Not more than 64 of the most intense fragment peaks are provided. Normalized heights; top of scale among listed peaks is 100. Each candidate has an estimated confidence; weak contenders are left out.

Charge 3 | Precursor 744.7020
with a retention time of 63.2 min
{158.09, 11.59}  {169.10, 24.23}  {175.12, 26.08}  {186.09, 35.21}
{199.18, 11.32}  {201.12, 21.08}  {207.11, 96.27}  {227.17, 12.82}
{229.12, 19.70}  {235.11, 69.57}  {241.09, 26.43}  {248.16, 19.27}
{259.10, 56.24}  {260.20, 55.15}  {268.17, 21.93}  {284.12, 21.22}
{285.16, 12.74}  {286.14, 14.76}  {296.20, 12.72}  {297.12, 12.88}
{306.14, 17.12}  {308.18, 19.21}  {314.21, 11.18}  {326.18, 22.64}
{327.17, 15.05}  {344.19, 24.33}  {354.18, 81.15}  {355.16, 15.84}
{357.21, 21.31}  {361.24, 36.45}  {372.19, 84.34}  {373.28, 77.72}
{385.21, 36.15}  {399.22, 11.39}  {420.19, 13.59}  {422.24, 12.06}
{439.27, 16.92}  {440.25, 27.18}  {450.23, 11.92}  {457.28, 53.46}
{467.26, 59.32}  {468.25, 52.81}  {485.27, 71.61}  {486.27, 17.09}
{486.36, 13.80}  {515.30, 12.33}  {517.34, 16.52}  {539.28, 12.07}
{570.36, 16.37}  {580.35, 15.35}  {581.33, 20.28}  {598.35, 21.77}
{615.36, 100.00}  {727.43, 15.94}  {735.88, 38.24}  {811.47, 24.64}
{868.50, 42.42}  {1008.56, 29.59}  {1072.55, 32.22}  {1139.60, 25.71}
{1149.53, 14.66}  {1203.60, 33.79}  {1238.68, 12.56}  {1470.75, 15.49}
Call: AYANAGVDPAVMGM[+15.9949]GPVPASK[+57.0215]R - 35%
Explained peaks: y5 = 615.36, a2 = 207.11, b2 = 235.11, y8 = 868.50, y14^2 = 735.88, y11 = 1203.60, y10 = 1072.55, y10-CH4SO = 1008.56, y1 = 175.12, y11-CH4SO = 1139.60, y7 = 811.47, internal-ASK[+57.0215] = 344.19, internal-ASK[+57.0215]-H2O = 326.18, internal-PAV = 268.17, internal-DPA = 284.12, y5^2 = 308.18, b3 = 306.14, y14 = 1470.75, b4 = 420.19, y1-NH3 = 158.09

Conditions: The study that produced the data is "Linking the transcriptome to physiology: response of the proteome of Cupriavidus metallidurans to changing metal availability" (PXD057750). Organism of origin: Cupriavidus metallidurans CH34. Cupriavidus metallidurans CH34 and its plasmid-free derivative AE104 were challenged with a toxic metal mix or starved of metals with EDTA and compared with untreated controls. Label-free bottom-up proteomics measured the proteome changes after 3 hours (1.5 cell duplications), in soluble and membrane fractions. Conditions of this sample: medium: Tris-buffered mineral salt medium with sodium gluconate. Cleaved with trypsin. Instrument: Orbitrap Exploris 480; fragmentation: HCD.